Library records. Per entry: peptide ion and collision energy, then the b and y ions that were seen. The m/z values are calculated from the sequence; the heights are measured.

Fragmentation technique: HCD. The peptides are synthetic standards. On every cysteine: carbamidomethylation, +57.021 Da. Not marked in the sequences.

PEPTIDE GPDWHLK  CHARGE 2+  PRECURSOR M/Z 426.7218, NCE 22
147.113  26 y1
155.081  25 b2
260.197  22 y2
270.108  21 b3
349.685  11 y5^2+
397.256  17 y3
398.211  98 y6^2+
456.188  3 b4
583.335  35 y4
593.247  19 b5
698.362  100 y5
706.331  29 b6
795.415  2 y6

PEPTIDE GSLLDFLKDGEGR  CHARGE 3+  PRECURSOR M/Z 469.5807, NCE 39
145.061  14 b2
175.119  10 y1
232.140  42 y2
258.145  4 b3
331.167  25 y6^2+
361.183  3 y3
387.709  13 y7^2+
418.204  100 y4
461.243  20 y8^2+
518.757  24 y9^2+
533.231  94 y5
575.299  15 y10^2+
631.841  2 y11^2+
661.326  91 y6
774.410  36 y7
921.479  13 y8
1036.506  14 y9
1149.590  1 y10

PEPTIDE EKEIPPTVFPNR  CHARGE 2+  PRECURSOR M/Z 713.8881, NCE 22
175.119  1 y1
258.145  8 b2
386.215  3 y3
387.187  10 b3
464.256  19 y8^2+
500.271  38 b4
533.283  4 y4
597.324  3 b5
649.367  2 y11^2+
830.452  6 y7
894.493  4 b8
927.505  100 y8
1040.589  9 y9
1169.631  9 y10

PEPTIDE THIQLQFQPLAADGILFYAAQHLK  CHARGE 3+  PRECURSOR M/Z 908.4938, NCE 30
147.113  4 y1
239.114  36 b2
260.197  7 y2
352.198  27 b3
361.203  5 b6^2+
397.256  23 y3
434.737  11 b7^2+
480.257  21 b4
489.264  9 y8^2+
498.767  15 b8^2+
545.806  9 y9^2+
547.293  33 b9^2+
593.341  22 b5
596.352  18 y5
603.835  10 b10^2+
630.859  9 y11^2+
639.354  19 b11^2+
667.389  34 y6
674.872  8 b12^2+
721.399  43 b6
732.386  4 b13^2+
759.409  8 y14^2+
760.896  16 b14^2+
817.438  10 b15^2+
830.452  49 y7
864.478  16 y16^2+
868.468  29 b7
977.520  70 y8
996.526  100 b8
1090.604  71 y9
1203.688  4 y10
1206.663  7 b10
1260.710  20 y11
1277.700  8 b11
1348.737  3 b12
1375.737  18 y12
1446.774  21 y13
1517.811  12 y14
1520.786  8 b14
1727.948  11 y16

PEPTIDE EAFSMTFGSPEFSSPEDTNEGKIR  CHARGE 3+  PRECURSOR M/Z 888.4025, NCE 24
175.119  5 y1
201.087  25 b2
288.203  3 y2
348.155  15 b3
409.230  2 y7^2+
435.187  11 b4
466.743  2 y8^2+
473.319  5 y4
566.228  6 b5
579.791  17 y10^2+
623.307  7 y11^2+
666.823  7 y12^2+
667.276  8 b6
716.405  2 y6
740.357  8 y13^2+
804.879  2 y14^2+
814.344  3 b7
817.453  9 y7
853.405  94 y15^2+
871.365  3 b8
896.921  33 y16^2+
925.432  100 y17^2+
932.480  4 y8
958.398  3 b9
998.966  72 y18^2+
1049.490  95 y19^2+
1061.522  2 y9
1115.010  26 y20^2+
1158.526  58 y21^2+
1232.060  10 y22^2+
1245.607  8 y11
1332.639  8 y12
1479.707  3 y13
1705.803  3 y15

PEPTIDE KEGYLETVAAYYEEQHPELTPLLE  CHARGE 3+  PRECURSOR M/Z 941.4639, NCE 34
148.060  60 y1
258.145  6 b2
261.145  100 y2
315.166  2 b3
374.229  3 y3
411.206  2 b7^2+
471.281  52 y4
478.230  7 b4
496.258  4 b9^2+
531.777  3 b10^2+
572.329  6 y5
591.314  13 b5
613.309  4 b11^2+
694.840  2 b12^2+
720.356  15 b6
799.391  2 y13^2+
821.404  12 b7
920.472  24 b8
956.442  12 b16^2+
991.509  12 b9
1062.547  19 b10
1069.489  15 b18^2+
1126.031  16 b19^2+
1176.555  20 b20^2+
1225.610  13 b11
1281.624  12 b22^2+
1283.123  2 y22^2+

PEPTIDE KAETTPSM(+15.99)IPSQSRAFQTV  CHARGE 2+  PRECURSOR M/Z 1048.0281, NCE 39
118.086  3 y1
200.139  14 b2
329.182  21 b3
430.230  9 b4
531.277  17 b5
721.399  8 y6
808.431  9 y7
936.490  5 y8
975.482  3 b9
1023.522  7 y9
1120.575  100 y10
1233.659  13 y11
1564.779  4 y14

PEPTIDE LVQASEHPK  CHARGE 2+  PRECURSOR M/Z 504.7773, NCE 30
147.113  25 y1
213.160  53 b2
244.166  56 y2
341.218  15 b3
381.224  15 y3
398.701  26 y7^2+
448.235  28 y8^2+
597.299  33 y5
668.336  61 y6
796.395  100 y7

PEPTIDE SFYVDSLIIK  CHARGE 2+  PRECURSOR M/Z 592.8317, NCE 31
147.113  9 y1
235.108  59 b2
260.197  15 y2
373.281  11 y3
398.171  22 b3
475.781  6 y8^2+
486.365  3 y4
497.239  1 b4
573.397  18 y5
688.424  68 y6
787.492  66 y7
950.556  100 y8

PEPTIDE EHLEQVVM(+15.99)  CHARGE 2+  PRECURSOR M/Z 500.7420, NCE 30
166.053  100 y1
265.122  38 y2
267.109  11 b2
319.151  3 b5^2+
364.190  2 y3
380.193  12 b3
509.235  10 b4
637.294  36 b5
736.362  53 b6
835.431  18 b7

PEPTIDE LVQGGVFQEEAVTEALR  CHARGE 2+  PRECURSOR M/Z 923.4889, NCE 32
175.119  13 y1
213.160  19 b2
288.203  6 y2
341.218  12 b3
359.240  19 y3
455.261  12 b5
488.283  9 y4
554.330  6 b6
589.330  37 y5
646.828  1 y11^2+
688.399  19 y6
701.398  2 b7
759.436  32 y7
817.413  3 y15^2+
829.457  1 b8
888.479  39 y8
958.499  1 b9
1017.521  53 y9
1145.580  49 y10
1292.648  100 y11
1391.717  15 y12
1448.738  20 y13
1487.738  2 b14
1505.759  56 y14
1633.818  11 y15

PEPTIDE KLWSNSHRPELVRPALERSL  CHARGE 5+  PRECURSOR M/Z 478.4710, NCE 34
110.071  17 Imm-H
132.102  14 y1
219.134  6 y2
242.186  8 b2
337.182  1 b8^3+
375.235  8 y3
393.229  7 y7^2+
412.548  2 b10^3+
428.266  4 b3
450.242  1 b11^3+
460.605  9 y12^3+
471.280  4 y8^2+
483.265  2 b12^3+
504.278  12 y4
505.270  20 b8^2+
512.639  27 y13^3+
515.298  8 b4
520.814  15 y9^2+
558.325  68 y14^3+
577.356  18 y10^2+
587.336  55 y15^3+
591.329  5 b15^3+
625.350  30 y16^3+
629.341  8 b5
641.878  5 y11^2+
654.361  100 y17^3+
688.399  2 y6
690.404  17 y12^2+
716.387  41 y18^3+
785.452  12 y7